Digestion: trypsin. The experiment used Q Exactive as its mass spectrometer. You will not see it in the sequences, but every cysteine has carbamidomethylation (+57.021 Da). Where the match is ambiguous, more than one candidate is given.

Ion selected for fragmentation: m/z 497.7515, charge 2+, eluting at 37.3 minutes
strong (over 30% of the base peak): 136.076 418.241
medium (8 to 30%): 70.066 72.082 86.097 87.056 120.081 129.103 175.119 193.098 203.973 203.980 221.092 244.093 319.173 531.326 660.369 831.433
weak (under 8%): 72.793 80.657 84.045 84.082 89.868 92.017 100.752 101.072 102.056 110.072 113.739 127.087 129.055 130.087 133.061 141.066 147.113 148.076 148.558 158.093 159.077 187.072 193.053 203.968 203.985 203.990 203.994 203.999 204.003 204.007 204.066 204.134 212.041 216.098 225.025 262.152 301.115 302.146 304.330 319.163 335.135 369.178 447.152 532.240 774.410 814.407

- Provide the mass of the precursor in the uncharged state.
  993.488 Da. Working: subtract the proton mass 1.00728 from the m/z, then multiply by 2.

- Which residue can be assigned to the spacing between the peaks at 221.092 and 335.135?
  Subtraction gives 114.043, which matches the residue mass of asparagine (N) (114.043).

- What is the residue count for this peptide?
  9 residues.

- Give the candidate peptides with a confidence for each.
  YGNELVGSR
Est. probability: 99%

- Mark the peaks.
  72.082: immonium V | 84.045: immonium E-H2O | 86.097: immonium L/I | 87.056: immonium N | 102.056: immonium E | 136.076: immonium Y | 158.093: y1-NH3 | 175.119: y1 | 193.098: a2 | 216.098: internal-NE-CO | 221.092: b2 | 244.093: internal-NE | 262.152: y2 | 301.115: internal-GNE | 302.146: y3-NH3 | 319.173: y3 | 335.135: b3 | 418.241: y4 | 447.152: b4-NH3 | 531.326: y5 | 660.369: y6 | 774.410: y7 | 814.407: y8-NH3 | 831.433: y8

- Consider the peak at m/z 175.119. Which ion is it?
  The ion y1 gives the peak at m/z 175.119; it corresponds to the last residue (R), charge 1+.

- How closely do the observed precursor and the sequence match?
  The theoretical value, m/z 497.7513, yields a relative error of +0.5 ppm.

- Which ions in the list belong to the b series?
  b2 and b3.

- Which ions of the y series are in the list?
  y1, y2, y3, y4, y5, y6, y7 and y8.